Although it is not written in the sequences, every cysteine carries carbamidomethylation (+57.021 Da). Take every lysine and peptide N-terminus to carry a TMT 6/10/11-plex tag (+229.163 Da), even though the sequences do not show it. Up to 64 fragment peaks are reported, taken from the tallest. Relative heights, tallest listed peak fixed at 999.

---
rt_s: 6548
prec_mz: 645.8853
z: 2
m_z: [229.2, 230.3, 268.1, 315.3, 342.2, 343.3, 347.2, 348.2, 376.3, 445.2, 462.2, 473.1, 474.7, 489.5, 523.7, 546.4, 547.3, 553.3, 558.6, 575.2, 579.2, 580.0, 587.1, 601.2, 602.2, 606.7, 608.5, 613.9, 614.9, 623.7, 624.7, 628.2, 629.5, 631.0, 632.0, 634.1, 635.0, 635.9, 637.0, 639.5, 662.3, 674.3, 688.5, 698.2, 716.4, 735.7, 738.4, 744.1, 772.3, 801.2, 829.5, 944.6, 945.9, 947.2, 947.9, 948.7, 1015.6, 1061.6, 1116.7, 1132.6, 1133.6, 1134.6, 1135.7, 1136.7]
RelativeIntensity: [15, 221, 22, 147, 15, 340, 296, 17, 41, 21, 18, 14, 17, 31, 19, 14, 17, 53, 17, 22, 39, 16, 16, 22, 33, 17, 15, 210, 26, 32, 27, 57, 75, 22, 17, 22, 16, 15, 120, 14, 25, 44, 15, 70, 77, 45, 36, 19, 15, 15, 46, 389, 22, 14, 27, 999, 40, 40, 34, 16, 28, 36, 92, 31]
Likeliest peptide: LPIYIDATR
Assignment confidence: very high, 99%
PTMs: only the fixed ones
Theoretical neutral mass: 1289.7546 Da
Intensity explained: 60%
Cleavages seen: 7 of 8
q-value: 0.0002
Protein's organism: Paratrimastix pyriformis
Neutral mass: 1289.756 Da
Order taken from the database: P2-I3
Interpreted peaks: a1 315.3, b1 343.3, y3 347.2, y4-17 445.2, b3 553.3, parent-18(2+) 637.0, b4 716.4, y6 738.4, b5 829.5, b6 944.6, y8 948.7, b7 1015.6, b8 1116.7

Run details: The sample material stems from Paratrimastix pyriformis. Sample conditions: material: cells; tmt channels: differential centrifugation subcellular fractions (LOPIT). Proteins were proteolysed with trypsin. Instrument: Orbitrap Fusion, CID. Fragments were measured at unit resolution, so match them within 0.5 m/z.